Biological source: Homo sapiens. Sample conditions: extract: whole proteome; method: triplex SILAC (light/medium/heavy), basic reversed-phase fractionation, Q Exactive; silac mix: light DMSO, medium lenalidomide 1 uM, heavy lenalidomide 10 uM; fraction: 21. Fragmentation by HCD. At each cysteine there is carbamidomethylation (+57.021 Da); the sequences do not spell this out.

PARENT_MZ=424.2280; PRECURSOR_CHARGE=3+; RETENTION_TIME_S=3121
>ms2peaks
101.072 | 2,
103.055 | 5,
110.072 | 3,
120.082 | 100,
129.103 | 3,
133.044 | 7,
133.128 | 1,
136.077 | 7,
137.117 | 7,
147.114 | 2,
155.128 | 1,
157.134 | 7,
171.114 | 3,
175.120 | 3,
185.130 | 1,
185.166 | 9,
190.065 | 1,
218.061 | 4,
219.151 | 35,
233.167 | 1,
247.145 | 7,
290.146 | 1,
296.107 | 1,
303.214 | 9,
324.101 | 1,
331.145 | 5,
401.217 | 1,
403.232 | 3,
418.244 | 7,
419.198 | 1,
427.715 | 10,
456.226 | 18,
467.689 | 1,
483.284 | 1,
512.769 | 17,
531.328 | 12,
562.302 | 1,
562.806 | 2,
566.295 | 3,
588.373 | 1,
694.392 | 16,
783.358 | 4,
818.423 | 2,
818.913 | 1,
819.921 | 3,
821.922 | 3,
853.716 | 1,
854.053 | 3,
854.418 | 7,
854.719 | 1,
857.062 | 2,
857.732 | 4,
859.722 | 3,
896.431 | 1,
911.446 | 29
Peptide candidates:
* FVIGCYLDRK (confidence 0.99)
Modified residues: only the fixed ones
Elemental formula: C58H91N15O15S
Theoretical neutral mass: 1269.6540 Da
Precursor mass error: +6.4 ppm
Share of listed intensity explained: 79%
Organism: Homo sapiens
Observed mass: 1269.662 Da
Stretches of unproven order: none
Ions assigned:
- y1, 147.114
- y2, 303.214
- y3, 418.244
- y4, 531.328
- y5, 694.392
- y6, 854.418
- y6^2, 427.715
- y7, 911.446
- y7^2, 456.226
- y8^2, 512.769
- y9^2, 562.302
- b2, 247.145
- y1-H2O, 129.103
- y3-NH3, 401.217
- y6-NH3^2, 419.198
- a2, 219.151
- int. IG, 171.114
- int. GC-CO, 190.065
- int. GC, 218.061
- int. CY-CO, 296.107
- int. CY, 324.101
- int. IGC, 331.145
- imm. F, 120.082
- imm. C(cam), 133.044
- imm. Y, 136.077